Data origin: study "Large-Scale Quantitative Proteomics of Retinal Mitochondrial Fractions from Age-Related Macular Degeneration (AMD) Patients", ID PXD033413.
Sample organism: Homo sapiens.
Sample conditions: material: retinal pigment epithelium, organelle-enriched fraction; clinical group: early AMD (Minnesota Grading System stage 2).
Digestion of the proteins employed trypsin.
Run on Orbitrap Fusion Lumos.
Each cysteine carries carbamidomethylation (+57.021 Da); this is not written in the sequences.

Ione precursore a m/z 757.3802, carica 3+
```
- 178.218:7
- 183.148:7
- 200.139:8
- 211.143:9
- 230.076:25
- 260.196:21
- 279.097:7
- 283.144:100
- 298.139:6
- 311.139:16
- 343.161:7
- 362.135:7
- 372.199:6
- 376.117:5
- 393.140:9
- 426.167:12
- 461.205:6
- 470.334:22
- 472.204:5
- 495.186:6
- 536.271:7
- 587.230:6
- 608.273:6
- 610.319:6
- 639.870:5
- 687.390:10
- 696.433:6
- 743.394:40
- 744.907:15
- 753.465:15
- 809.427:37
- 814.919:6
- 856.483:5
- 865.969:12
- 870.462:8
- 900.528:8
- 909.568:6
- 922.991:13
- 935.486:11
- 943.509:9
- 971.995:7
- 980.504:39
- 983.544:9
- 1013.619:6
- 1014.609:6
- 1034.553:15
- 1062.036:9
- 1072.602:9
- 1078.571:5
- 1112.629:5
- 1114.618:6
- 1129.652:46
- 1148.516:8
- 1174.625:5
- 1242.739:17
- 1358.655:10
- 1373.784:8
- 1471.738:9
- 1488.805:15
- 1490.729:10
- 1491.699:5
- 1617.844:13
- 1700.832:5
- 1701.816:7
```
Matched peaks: y2 (260.20) | y4 (470.33) | y6 (753.47) | y7 (909.57) | y9 (1129.65) | y10 (1242.74) | y11 (1373.78) | y11^2 (687.39) | y12 (1488.81) | y12^2 (744.91) | y13 (1617.84) | y13^2 (809.43) | y14^2 (865.97) | y15^2 (922.99) | y16^2 (980.50) | y17^2 (1062.04) | b2 (311.14) | b3 (426.17) | y9-NH3 (1112.63) | y16-NH3^2 (972.00) | a2 (283.14) | internal PL-CO (183.15) | internal PL (211.14) | internal DN (230.08) | internal YD (279.10) | internal DNI (343.16) | internal EDM (376.12) | internal YDN (393.14) | internal DNIE (472.20)
Suggested sequence: FYDNIEDMIGYRPWPLIK
Probability: 99%
Alternatives: none found
Modified residues: none
Monoisotopic mass: 2269.1242 Da
Bond coverage: 13 of 17
Neutral mass: 2269.119 Da